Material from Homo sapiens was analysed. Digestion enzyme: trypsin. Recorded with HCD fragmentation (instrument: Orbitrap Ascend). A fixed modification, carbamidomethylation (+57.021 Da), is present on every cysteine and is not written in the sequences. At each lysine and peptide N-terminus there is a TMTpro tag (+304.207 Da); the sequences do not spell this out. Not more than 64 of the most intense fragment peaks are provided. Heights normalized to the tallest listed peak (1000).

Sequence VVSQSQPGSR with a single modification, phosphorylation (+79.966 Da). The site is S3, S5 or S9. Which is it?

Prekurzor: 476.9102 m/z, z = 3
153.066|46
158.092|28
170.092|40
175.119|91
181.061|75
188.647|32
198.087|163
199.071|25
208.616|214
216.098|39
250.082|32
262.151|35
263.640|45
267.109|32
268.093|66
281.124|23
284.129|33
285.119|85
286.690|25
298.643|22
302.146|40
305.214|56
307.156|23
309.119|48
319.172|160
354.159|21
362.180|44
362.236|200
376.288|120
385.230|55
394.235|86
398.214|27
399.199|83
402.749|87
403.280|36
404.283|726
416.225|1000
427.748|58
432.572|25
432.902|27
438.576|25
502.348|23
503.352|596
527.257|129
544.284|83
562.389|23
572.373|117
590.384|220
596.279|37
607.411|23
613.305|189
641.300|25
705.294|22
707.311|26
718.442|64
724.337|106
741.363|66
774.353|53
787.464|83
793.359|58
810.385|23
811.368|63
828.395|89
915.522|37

The position is S5, as in VVSQS(ph)QPGSR. Looking at b3 at 590.384 and b4 at 718.442, the match is with S5, not with S3. S5 accounts for y4^2+ at 208.616, y3 at 319.172 and y4 at 416.225, which S9 cannot do.

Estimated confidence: confident, 99%
Identified fragments:
y1-17	158.092
y1	175.119
internal SQ-18	198.087
y4^2+	208.616
internal SQ	216.098
y2	262.151
y5-18^2+	263.640
y3-17	302.146
tag ion	305.214
y6-98^2+	307.156
y3	319.172
a1	376.288
y4-18	398.214
y4-17	399.199
b1	404.283
y4	416.225
b2	503.352
y5-17	527.257
y5	544.284
a3	562.389
b3-18	572.373
b3	590.384
y6-98	613.305
b4	718.442
y7-98	741.363
b5-98	787.464
y8-98	828.395
b6-98	915.522